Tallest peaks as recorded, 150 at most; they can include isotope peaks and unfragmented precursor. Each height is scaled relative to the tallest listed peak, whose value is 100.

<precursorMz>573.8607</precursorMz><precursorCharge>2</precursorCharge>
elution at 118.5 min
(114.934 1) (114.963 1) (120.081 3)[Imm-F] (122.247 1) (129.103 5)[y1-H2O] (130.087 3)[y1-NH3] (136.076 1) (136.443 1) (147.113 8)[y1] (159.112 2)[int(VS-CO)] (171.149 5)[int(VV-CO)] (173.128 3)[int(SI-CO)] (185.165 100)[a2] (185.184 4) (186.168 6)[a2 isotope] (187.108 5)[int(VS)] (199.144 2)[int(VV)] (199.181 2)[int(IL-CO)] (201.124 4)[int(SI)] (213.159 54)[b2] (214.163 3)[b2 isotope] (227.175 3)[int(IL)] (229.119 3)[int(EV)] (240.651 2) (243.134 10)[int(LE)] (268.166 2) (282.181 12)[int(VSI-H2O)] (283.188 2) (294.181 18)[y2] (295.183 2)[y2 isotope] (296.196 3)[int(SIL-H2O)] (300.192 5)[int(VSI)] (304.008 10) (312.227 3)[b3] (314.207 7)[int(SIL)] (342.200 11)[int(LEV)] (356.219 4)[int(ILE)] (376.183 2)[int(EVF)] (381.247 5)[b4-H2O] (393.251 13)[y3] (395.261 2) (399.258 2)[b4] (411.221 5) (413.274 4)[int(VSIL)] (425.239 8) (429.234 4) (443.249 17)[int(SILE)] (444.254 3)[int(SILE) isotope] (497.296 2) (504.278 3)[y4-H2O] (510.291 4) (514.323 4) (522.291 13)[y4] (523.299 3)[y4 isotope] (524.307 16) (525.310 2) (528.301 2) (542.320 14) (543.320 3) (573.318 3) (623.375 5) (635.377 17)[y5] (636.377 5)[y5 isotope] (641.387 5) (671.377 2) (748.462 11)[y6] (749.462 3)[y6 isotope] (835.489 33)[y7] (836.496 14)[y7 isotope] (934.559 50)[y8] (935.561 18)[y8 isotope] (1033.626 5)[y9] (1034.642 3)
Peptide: IVVSILEVFK, confident, 99%
Modified residues: none | Intensity explained: 82% | Bonds covered: 9 of 9 | Organism: Helicobacter cinaedi

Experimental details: The sample comes from Helicobacter cinaedi CCUG 18818 = ATCC BAA-847. Recorded for this sample: strain: ATCC BAA-847. Protease: trypsin. The data come from Q Exactive HF.